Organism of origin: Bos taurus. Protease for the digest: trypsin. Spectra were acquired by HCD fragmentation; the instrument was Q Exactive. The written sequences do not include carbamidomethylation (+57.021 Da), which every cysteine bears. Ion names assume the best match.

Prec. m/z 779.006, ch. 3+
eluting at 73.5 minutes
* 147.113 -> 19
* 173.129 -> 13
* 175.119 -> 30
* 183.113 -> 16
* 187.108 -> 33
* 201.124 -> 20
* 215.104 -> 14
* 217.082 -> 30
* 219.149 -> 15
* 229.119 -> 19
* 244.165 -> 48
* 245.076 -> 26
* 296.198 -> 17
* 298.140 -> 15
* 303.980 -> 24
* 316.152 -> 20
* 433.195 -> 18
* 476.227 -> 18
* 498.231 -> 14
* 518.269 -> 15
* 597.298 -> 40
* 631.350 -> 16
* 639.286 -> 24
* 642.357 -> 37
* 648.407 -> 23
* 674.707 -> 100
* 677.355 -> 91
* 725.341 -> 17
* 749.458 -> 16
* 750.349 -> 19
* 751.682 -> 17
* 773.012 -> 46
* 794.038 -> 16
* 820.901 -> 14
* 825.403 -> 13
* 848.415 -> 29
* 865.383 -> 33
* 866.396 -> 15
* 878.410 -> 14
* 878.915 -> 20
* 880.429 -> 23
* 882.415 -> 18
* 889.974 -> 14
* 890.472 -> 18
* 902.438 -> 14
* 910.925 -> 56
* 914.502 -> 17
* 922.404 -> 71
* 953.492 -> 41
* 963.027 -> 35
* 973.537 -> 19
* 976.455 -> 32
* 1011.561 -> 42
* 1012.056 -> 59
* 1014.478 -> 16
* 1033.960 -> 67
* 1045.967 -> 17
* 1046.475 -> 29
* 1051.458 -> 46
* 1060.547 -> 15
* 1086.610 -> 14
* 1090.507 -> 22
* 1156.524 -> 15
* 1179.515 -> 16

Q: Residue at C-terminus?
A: That is arginine (R).

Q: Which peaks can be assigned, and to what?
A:
175.119	y1 +R
476.227	y3 +WD
639.286	y4 +Y
865.383	y6 +PE
433.195	y6²⁺
922.404	y7 +G
1179.515	y9 +QE
1045.967	y16²⁺
245.076	b2 +DE
498.231	b4 +PR
597.298	b5 +V
880.429	b7 +PW
217.082	a2
1046.475	y16²⁺ M+1

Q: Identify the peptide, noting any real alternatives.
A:
1. DEPRVPWM[+15.9949]EQEGPEYWDR	secure, 99%

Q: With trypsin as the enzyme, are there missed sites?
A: The chain stayed uncut after R4, which makes 1.

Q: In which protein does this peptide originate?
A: MHC class I molecule (D18.3, Q95395), residues 69 to 86 (not unique: other genes encoding it, 5).

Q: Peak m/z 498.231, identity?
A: Assignment for m/z 498.231: b4, i.e. the first 4 residues (DEPR), charge 1+.